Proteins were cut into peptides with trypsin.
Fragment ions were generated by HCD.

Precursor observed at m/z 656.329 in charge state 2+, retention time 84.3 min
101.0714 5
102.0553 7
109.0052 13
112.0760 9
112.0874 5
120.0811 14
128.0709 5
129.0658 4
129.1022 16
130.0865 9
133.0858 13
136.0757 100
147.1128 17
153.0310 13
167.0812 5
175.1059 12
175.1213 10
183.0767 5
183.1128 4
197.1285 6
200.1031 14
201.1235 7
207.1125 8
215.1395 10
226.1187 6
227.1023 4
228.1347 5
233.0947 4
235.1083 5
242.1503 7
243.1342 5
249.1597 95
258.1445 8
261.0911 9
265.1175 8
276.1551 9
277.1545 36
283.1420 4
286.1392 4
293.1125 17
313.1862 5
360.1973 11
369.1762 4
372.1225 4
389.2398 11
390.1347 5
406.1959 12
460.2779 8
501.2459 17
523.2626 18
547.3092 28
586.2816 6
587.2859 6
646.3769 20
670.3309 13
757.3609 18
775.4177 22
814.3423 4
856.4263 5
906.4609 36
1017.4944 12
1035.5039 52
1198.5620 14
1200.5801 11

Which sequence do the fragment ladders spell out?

Precursor m/z 656.329 at 2+ works out to 1310.643 Da neutral mass.

y-ion series, C-terminus onward, starting at 19.018 (water plus a proton):
y1 147.1128: +128.0950 = K
y2 276.1551: +129.0423 = E
y3 389.2398: +113.0847 = L/I
y4 460.2779: +71.0381 = A
y5 547.3092: +87.0313 = S
y6 646.3769: +99.0677 = V
y7 775.4177: +129.0408 = E
y8 906.4609: +131.0432 = M
y9 1035.5039: +129.0430 = E
y10 1198.5620: +163.0581 = Y
Gap from the last y ion to MH+: 113.09 = L/I

We read the b series from the N-terminus, starting from a proton (1.007):
b2 277.1545: +276.1472 = tentatively L/I + Y, order unknown
b3 406.1959: +129.0414 = E

The peptide in the match is IYEMEVSALEK, at 1310.643 Da by calculation. Caveat: nothing in these steps tells L from I.

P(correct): 0.99
Labelled peaks: immonium E at 102.0553 | y1-H2O at 129.1022 | y1-NH3 at 130.0865 | immonium Y at 136.0757 | y1 at 147.1128 | internal LE-CO at 215.1395 | internal EM-CO at 233.0947 | internal LE at 243.1342 | a2 at 249.1597 | y2-H2O at 258.1445 | internal EM at 261.0911 | internal YE-CO at 265.1175 | y2 at 276.1551 | b2 at 277.1545 | internal YE at 293.1125 | internal EME-H2O at 372.1225 | y3 at 389.2398 | internal EME at 390.1347 | b3 at 406.1959 | y4 at 460.2779 | y5 at 547.3092 | y6 at 646.3769 | y7 at 775.4177 | y8 at 906.4609 | y9-H2O at 1017.4944 | y9 at 1035.5039 | y10 at 1198.5620